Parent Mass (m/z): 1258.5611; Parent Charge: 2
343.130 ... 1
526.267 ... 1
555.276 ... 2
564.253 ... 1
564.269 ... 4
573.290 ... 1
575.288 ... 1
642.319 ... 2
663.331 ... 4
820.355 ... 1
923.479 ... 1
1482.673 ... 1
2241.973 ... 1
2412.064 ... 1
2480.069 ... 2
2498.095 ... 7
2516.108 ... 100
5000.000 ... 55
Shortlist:
  EGSSVLSC(+57.02)DVSQDDNFIVTGSGDK (prob. 0.90)
Chemical formula: C102H162N28O44S
Calculated monoisotopic mass: 2515.1020 Da
Matched intensity: 63%
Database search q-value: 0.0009
Stretches of unproven order: E1-L6, S7-C8, D9-V10, S11-N15, F16-I17, T19-K24
Fragment ions: y_6 = 564.269, y_7 = 663.331, y_9 = 923.479, y_14 = 1482.673, b_6 = 573.290, b_8 = 820.355, b_4-H2O = 343.130, b_6-H2O = 555.276, b_7-H2O = 642.319, precursor = 2516.108

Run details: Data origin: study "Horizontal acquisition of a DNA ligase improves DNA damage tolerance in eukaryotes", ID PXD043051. The sample was sourced from Adineta vaga. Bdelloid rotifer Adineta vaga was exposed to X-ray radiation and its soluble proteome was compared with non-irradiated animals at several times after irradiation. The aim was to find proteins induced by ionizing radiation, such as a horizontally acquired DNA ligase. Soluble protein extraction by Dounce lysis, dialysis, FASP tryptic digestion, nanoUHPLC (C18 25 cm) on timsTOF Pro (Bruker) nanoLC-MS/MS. The sample: material: whole animal soluble protein extract. Cleaved with trypsin. Spectra were acquired on timsTOF Pro.